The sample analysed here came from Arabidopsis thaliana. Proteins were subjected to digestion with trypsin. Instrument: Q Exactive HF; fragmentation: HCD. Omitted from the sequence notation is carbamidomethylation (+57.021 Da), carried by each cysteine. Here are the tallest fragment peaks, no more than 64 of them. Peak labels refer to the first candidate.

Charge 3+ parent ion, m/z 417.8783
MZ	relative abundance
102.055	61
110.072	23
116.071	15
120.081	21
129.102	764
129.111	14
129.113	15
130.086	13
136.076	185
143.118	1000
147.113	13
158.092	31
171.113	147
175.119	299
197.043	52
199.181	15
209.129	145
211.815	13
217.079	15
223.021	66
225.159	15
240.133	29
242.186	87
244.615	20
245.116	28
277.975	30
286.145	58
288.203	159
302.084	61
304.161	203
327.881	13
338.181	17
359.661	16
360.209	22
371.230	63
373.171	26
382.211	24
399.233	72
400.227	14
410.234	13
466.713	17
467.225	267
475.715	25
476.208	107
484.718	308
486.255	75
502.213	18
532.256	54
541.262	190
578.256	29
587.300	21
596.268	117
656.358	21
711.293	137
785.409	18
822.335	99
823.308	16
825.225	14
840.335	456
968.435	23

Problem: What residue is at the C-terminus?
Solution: It is arginine (R).

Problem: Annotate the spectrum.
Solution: 175.119: y1 +R, 304.161: y2 +E, 467.225: y3 +Y, 596.268: y4 +E, 711.293: y5 +D, 840.335: y6 +E, 968.435: y7 +K, 484.718: y7++, 541.262: y8++ +I, 171.113: b2 +GL, 656.358: b6, 785.409: b7 +E, 158.092: y1-NH3, 578.256: y4-H2O, 823.308: y6-NH3, 475.715: y7-H2O++, 476.208: y7-NH3++, 532.256: y8-H2O++, 143.118: a2, 242.186: int IK, 371.230: int IKE, 373.171: int KED, 486.255: int IKED, 502.213: int KEDE, 102.055: Imm-E, 129.113: Imm-R, 136.076: Imm-Y

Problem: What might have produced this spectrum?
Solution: GLIKEDEYER
How sure: 99%

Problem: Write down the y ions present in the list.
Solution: y1, y2, y3, y4, y5, y6, y7 and y8.

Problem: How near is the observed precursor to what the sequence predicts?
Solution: Taking 417.8787 as the calculated m/z, the error equals -1.0 ppm.

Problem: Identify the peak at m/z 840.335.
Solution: m/z 840.335 is assigned as y6, that is, the last 6 residues (EDEYER), charge 1+.

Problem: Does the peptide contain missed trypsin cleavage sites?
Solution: Count: 1. Location: after K4.